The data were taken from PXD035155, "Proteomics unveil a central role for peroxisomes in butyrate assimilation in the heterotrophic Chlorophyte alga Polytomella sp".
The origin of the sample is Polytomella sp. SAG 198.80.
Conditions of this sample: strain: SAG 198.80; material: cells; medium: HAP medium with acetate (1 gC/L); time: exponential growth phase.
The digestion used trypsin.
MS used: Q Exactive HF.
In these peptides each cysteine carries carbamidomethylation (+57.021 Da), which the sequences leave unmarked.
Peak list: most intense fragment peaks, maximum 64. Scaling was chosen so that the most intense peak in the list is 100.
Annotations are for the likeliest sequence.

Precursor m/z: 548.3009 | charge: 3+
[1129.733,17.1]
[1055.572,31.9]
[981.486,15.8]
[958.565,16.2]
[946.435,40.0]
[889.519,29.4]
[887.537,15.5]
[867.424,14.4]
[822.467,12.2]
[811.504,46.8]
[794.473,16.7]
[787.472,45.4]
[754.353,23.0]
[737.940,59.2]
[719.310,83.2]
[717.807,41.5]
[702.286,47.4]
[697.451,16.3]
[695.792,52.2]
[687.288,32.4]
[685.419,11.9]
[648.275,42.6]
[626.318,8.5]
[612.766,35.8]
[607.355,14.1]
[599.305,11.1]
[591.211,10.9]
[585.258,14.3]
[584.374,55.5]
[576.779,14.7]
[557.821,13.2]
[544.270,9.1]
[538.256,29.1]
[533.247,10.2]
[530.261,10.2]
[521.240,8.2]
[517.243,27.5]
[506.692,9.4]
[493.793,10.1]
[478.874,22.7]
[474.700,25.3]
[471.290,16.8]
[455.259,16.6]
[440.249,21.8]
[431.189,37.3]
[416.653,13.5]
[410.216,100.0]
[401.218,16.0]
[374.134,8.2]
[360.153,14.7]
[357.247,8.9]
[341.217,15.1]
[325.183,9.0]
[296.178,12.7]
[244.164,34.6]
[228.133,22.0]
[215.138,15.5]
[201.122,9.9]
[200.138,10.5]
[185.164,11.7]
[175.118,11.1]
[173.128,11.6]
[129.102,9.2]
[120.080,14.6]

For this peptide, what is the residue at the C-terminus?
The residue is lysine (K).

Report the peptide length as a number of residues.
14 residues long.

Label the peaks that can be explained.
120.080	immonium F
129.102	y1-18
244.164	y2
325.183	int. NLP
341.217	int. INI
357.247	y3
360.153	b6^2+
431.189	int. PFDA
455.259	int. NIIN
471.290	y4
530.261	b9^2+
533.247	b4
544.270	int. PFDAI
584.374	y5
648.275	b5
697.451	y6
702.286	b6-17
719.310	b6
794.473	y7-17
811.504	y7
946.435	b8

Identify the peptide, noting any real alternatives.
KCPFDAINIINLPK
Estimated probability: 99%

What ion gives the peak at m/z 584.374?
The peak at m/z 584.374 comes from y5, that is, the last 5 residues (INLPK), charge 1+.

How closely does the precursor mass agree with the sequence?
A theoretical m/z of 548.3044 puts the error at -6.3 ppm.

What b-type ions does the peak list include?
b4, b5, b6, b8 and b9.

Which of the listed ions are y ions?
y2, y3, y4, y5, y6 and y7.